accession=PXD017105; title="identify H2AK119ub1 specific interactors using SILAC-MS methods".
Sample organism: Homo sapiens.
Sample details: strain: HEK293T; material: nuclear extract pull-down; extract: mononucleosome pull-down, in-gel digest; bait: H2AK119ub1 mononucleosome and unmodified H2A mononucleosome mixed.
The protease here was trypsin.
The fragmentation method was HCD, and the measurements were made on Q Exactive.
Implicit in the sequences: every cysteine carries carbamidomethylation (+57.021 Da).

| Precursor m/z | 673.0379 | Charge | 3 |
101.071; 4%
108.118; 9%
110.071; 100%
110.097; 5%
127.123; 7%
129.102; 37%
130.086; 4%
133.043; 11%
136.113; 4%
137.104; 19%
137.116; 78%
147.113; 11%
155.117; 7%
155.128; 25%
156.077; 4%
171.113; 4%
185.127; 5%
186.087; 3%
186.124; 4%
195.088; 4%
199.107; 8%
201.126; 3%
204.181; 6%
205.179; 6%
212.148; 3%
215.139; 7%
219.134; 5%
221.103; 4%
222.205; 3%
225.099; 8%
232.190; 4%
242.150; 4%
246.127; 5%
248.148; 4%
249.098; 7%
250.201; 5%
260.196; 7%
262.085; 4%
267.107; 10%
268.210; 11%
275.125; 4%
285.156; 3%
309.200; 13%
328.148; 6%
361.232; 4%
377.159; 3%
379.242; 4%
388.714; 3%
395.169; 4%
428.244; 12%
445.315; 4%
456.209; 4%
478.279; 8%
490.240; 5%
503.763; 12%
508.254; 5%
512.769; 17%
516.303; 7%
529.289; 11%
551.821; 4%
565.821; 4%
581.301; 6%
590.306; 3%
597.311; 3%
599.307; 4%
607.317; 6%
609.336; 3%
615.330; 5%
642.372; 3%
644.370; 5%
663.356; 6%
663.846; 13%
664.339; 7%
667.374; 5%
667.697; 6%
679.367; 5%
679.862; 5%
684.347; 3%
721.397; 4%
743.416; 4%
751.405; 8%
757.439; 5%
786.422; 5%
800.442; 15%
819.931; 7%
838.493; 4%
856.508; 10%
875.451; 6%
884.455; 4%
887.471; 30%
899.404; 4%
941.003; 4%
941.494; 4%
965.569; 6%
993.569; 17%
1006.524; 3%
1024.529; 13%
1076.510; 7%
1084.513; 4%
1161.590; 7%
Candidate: K(+8.01)IEHGALVHHSGTITCLK(+8.01)
Estimated probability: 99%
Mods: a heavy SILAC label on K1 and a heavy SILAC label on K18 | Theoretical neutral mass: 2016.0910 Da | Precursor error: +0.4 ppm | Matched intensity: 64% | Cleavages seen: 16 of 17 | Order not fixed by the main ion series: G5-A6
Identified fragments: 110.071 -> Imm-H | 133.043 -> Imm-C(cam) | 137.116 -> y1-H2O | 155.128 -> y1 | 185.127 -> internal AL | 195.088 -> internal HG | 215.139 -> internal TI | 222.205 -> a2 | 225.099 -> internal HS | 232.190 -> b2-H2O | 242.150 -> internal GAL | 249.098 -> internal EH-H2O | 250.201 -> b2 | 262.085 -> internal TC | 267.107 -> internal EH | 268.210 -> y2 | 275.125 -> internal HH | 361.232 -> b3-H2O | 379.242 -> b3 | 395.169 -> internal EHGA | 428.244 -> y3 | 503.763 -> y9-H2O^2 | 512.769 -> y9^2 | 516.303 -> b4 | 529.289 -> y4 | 565.821 -> b10^2 | 581.301 -> y10^2 | 609.336 -> b11^2 | 642.372 -> y5 | 644.370 -> b6 | 667.374 -> precursor-NH3^3 | 679.367 -> b13-H2O^2 | 679.862 -> b13-NH3^2 | 743.416 -> y6 | 751.405 -> y14^2 | 757.439 -> b7 | 786.422 -> b15-H2O^2 | 800.442 -> y7 | 819.931 -> y15^2 | 838.493 -> b8-H2O | 856.508 -> b8 | 875.451 -> b16^2 | 884.455 -> y16^2 | 887.471 -> y8 | 941.003 -> y17^2 | 965.569 -> a9 | 993.569 -> b9 | 1006.524 -> y9-H2O | 1024.529 -> y9 | 1161.590 -> y10